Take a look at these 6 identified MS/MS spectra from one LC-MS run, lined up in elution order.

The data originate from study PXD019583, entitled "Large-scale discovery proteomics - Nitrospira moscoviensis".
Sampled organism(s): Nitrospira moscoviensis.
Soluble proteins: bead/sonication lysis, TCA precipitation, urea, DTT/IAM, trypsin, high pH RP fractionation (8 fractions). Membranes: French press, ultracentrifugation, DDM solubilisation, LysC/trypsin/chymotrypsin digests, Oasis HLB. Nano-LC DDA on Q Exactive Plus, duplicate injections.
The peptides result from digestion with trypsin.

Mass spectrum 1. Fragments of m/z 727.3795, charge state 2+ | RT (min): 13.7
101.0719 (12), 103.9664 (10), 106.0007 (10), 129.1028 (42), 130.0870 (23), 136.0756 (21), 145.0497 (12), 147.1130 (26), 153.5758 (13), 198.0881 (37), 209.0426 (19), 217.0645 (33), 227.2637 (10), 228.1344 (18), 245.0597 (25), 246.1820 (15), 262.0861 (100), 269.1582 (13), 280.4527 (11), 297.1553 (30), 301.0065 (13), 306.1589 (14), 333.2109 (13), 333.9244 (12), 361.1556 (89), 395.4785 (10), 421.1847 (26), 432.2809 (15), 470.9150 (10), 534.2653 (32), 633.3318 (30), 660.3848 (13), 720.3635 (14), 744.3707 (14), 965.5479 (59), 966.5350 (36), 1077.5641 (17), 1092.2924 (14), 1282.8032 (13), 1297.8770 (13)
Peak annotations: 262.0861 is b2, 361.1556 is b3, 965.5479 is y9, 129.1028 is y1-H2O, 198.0881 is b2-CH4SO, 534.2653 is PAHDI internal, 297.1553 is b3-CH4SO, 633.3318 is PAHDIV internal, 147.1130 is y1, 421.1847 is PAHD internal, 245.0597 is b2-NH3, 130.0870 is y1-NH3, 228.1344 is VQ internal, 432.2809 is y4, 246.1820 is y2, 306.1589 is PAH internal, 333.2109 is y3, 660.3848 is y6, 101.0719 is imm. Q
Candidates:
1. M[+15.9949]NVQPAHDIVSVK (confidence 99%)
Mods: oxidation on M1; Chemical formula: C62H104N18O20S; Mass error: +3.4 ppm; Matched intensity: 66%; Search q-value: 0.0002; Source protein: Rieske iron-sulfur protein (NITMOv2_4519, A0A0K2GIW0); Measured neutral mass: 1452.744 Da

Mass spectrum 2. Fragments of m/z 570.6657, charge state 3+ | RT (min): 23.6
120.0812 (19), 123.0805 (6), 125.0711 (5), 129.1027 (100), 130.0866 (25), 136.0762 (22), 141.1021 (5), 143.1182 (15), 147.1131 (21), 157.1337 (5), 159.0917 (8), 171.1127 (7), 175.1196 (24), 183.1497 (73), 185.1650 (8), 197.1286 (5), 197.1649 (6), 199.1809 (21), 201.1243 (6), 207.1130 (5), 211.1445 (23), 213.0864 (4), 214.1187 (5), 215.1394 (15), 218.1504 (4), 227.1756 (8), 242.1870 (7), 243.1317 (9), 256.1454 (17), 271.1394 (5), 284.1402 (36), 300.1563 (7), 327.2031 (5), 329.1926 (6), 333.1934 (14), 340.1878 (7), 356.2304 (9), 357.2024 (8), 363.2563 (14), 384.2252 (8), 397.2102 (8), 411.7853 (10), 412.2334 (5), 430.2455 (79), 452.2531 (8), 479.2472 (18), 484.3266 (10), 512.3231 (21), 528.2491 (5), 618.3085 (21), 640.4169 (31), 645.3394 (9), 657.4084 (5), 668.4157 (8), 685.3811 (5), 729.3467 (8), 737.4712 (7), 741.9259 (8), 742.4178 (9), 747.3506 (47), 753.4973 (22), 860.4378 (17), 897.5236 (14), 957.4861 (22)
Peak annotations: 129.1027 is y1-H2O, 430.2455 is y3, 747.3506 is y6, 640.4169 is b7, 130.0866 is y1-NH3, 753.4973 is b8, 957.4861 is y8, 147.1131 is y1, 618.3085 is y5, 479.2472 is y8++, 860.4378 is y7, 333.1934 is y2, 484.3266 is b5, 729.3467 is y6-H2O, 397.2102 is PIEG internal, 159.0917 is imm. W, 300.1563 is IEG internal, 242.1870 is b2, 340.1878 is PIE internal, 207.1130 is y3-NH3++, 528.2491 is PIEGM internal, 214.1187 is GGV internal, 412.2334 is y3-H2O, 327.2031 is GVGL internal, 271.1394 is GGVG internal
Candidates:
1. IKKGGVGLPIEGMPWK (confidence 99%)
Mods: none; Chemical formula: C80H132N20O19S; Mass error: +3.2 ppm; Matched intensity: 50%; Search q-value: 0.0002; Source protein: Putative Cytochrome c (NITMOv2_0739, A0A0K2G8B3); Measured neutral mass: 1708.975 Da

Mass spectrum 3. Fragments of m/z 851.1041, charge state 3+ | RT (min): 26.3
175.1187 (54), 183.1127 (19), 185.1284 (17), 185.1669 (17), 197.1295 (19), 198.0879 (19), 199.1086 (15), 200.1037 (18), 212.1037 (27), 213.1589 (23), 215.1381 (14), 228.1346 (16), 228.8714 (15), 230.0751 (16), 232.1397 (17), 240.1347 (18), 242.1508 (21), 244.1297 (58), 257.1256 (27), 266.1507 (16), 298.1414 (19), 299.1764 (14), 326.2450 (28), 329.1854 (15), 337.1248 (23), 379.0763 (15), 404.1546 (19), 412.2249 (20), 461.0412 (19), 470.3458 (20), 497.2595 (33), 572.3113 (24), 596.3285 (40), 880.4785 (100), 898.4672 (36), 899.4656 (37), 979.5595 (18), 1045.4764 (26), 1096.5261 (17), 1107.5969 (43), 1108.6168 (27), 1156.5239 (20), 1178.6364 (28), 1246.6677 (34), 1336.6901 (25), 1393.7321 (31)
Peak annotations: 880.4785 is y10, 175.1187 is y1, 1107.5969 is y13, 596.3285 is y6, 497.2595 is y5, 1393.7321 is y17, 1178.6364 is y14, 257.1256 is b3, 1045.4764 is b13, 1336.6901 is y16, 242.1508 is GAI internal, 412.2249 is y9++, 404.1546 is b4, 200.1037 is AAG internal, 979.5595 is y11, 232.1397 is y2, 185.1284 is AI internal, 228.1346 is VAG internal
Candidates:
1. AGQM[+15.9949]AGGTVAGGAIGSAAGAVGGAVVGHAGR (confidence 90%)
Mods: oxidation on M4; Chemical formula: C104H175N37O36S; Mass error: +7.2 ppm; Matched intensity: 47%; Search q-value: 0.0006; Source protein: Glycine-zipper-containing OmpA-like membrane domain-containing protein (NITMOv2_2440, A0A0K2GD29); Measured neutral mass: 2550.290 Da

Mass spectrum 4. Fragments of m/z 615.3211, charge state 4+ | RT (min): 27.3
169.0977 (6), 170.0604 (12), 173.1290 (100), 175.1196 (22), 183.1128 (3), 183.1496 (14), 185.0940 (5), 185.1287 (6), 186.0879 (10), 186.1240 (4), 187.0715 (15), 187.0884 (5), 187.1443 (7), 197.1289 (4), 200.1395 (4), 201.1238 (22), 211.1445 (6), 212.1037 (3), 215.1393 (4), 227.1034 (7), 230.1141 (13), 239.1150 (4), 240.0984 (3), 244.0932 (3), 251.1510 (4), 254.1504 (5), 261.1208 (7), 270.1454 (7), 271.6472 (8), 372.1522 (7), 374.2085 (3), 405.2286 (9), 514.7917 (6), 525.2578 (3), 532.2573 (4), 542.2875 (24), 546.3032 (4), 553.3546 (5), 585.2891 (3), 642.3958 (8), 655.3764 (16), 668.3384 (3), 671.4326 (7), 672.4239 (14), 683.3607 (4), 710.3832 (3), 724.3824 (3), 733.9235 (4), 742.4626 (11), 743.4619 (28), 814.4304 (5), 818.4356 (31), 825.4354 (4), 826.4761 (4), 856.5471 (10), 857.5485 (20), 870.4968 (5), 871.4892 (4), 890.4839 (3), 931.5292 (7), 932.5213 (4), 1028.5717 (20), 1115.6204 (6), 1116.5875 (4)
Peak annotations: 173.1290 is a2, 818.4356 is y6, 542.2875 is y4, 201.1238 is b2, 175.1196 is y1, 1028.5717 is y8, 655.3764 is y5, 183.1496 is PI-CO internal, 230.1141 is SAA internal, 405.2286 is y3, 271.6472 is y4++, 270.1454 is b3-H2O, 931.5292 is y7, 211.1445 is PI internal, 185.1287 is AL internal, 1115.6204 is y9, 514.7917 is y8++, 185.0940 is SP internal, 239.1150 is TH internal, 251.1510 is IH internal, 186.1240 is GK internal, 212.1037 is SAA-H2O internal, 183.1128 is b2-H2O, 724.3824 is y19+++, 525.2578 is y4-NH3, 374.2085 is PIY internal
Candidates:
1. SLSAALDTHGKDFSPIYIHMVR (confidence 90%)
Mods: none; Chemical formula: C110H172N30O32S; Mass error: +3.2 ppm; Matched intensity: 57%; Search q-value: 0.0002; Source protein: General secretion pathway protein F (gspF, A0A0K2GC48); Measured neutral mass: 2457.255 Da

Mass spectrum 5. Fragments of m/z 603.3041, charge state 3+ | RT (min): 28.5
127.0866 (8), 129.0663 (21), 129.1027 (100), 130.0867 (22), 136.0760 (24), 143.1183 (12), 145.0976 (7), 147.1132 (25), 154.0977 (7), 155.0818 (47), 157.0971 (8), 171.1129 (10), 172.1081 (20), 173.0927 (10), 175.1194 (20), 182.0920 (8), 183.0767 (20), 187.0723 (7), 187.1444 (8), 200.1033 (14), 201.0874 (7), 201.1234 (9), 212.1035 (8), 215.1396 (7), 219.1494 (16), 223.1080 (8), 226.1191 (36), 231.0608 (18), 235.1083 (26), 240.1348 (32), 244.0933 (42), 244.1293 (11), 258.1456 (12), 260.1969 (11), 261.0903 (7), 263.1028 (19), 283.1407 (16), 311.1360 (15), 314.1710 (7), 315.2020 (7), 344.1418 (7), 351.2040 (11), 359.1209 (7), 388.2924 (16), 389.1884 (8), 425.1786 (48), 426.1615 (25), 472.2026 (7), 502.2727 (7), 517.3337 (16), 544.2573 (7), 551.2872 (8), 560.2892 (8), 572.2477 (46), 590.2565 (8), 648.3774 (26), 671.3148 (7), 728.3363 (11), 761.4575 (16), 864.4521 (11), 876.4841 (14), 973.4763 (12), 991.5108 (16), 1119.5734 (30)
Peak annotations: 129.1027 is y1-H2O, 425.1786 is b5-H2O, 572.2477 is b6-H2O, 244.0933 is GAD internal, 1119.5734 is y10, 648.3774 is y5, 147.1132 is y1, 426.1615 is b5-NH3, 130.0867 is y1-NH3, 183.0767 is b2-NH3, 172.1081 is a2, 761.4575 is y6, 517.3337 is y4, 388.2924 is y3, 991.5108 is y8, 311.1360 is b4-NH3, 200.1033 is b2, 876.4841 is y7, 260.1969 is y2, 728.3363 is b8-H2O, 560.2892 is y10++, 389.1884 is MEK internal, 590.2565 is b6, 551.2872 is y10-H2O++, 182.0920 is b2-H2O, 502.2727 is LMEK internal, 359.1209 is GADD internal, 671.3148 is b7-H2O
Candidates:
1. QAGADFVGADDLMEKIK (confidence 99%)
Mods: none; Chemical formula: C78H126N20O27S; Mass error: +4.6 ppm; Matched intensity: 55%; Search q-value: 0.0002; Source protein: Large ribosomal subunit protein uL1 (rplA, A0A0K2G9K8); Measured neutral mass: 1806.890 Da

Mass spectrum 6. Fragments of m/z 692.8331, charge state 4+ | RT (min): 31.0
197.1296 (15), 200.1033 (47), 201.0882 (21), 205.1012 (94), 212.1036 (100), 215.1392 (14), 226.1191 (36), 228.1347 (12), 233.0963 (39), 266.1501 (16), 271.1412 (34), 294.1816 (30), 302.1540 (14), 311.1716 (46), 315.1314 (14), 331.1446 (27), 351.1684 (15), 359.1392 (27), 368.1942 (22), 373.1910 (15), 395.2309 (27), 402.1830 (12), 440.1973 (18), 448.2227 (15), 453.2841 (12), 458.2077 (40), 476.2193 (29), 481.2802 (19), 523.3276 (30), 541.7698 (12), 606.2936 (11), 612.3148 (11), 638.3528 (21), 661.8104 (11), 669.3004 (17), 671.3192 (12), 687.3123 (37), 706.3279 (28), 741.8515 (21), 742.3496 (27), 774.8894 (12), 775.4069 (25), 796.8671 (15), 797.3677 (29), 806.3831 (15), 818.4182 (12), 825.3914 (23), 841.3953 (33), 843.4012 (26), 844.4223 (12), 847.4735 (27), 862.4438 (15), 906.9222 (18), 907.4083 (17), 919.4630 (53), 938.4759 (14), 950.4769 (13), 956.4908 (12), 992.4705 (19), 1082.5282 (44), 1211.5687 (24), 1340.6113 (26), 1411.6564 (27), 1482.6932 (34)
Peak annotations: 212.1036 is PN internal, 205.1012 is a2, 919.4630 is y8, 200.1033 is AQ internal, 311.1716 is y5-NH3++, 1082.5282 is y9, 458.2077 is b5-H2O, 233.0963 is b2, 687.3123 is b7, 271.1412 is NVG internal, 1482.6932 is y13, 841.3953 is y15++, 294.1816 is y2, 523.3276 is y4, 797.3677 is y14-NH3++, 476.2193 is b5, 706.3279 is y12++, 1411.6564 is y12, 395.2309 is y3, 359.1392 is b4-H2O, 331.1446 is MAQ internal, 742.3496 is y13++ iso1, 843.4012 is b9, 1340.6113 is y11, 775.4069 is y6, 1211.5687 is y10, 825.3914 is b9-H2O, 368.1942 is PNVG internal, 201.0882 is AE internal, 741.8515 is y13++, 638.3528 is y5, 481.2802 is PNVGL internal, 906.9222 is y16++, 669.3004 is b7-H2O, 448.2227 is a5, 862.4438 is y7, 197.1296 is VP internal, 373.1910 is GLMA internal, 796.8671 is y14-H2O++, 302.1540 is GLM internal, 938.4759 is b10-H2O, 541.7698 is y9++, 956.4908 is b10, 844.4223 is y7-H2O, 402.1830 is MAQA internal, 661.8104 is y11-H2O++, 612.3148 is PNVGLM internal, 606.2936 is y10++
Candidates:
1. TMGSVPNVGLMAQAAEEYGSHDKTFK (confidence 99%)
Mods: none; Chemical formula: C119H186N32O40S2; Mass error: +3.2 ppm; Matched intensity: 83%; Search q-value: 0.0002; Source protein: Isocitrate dehydrogenase [NADP] (idh, A0A0K2G8E9); Measured neutral mass: 2767.303 Da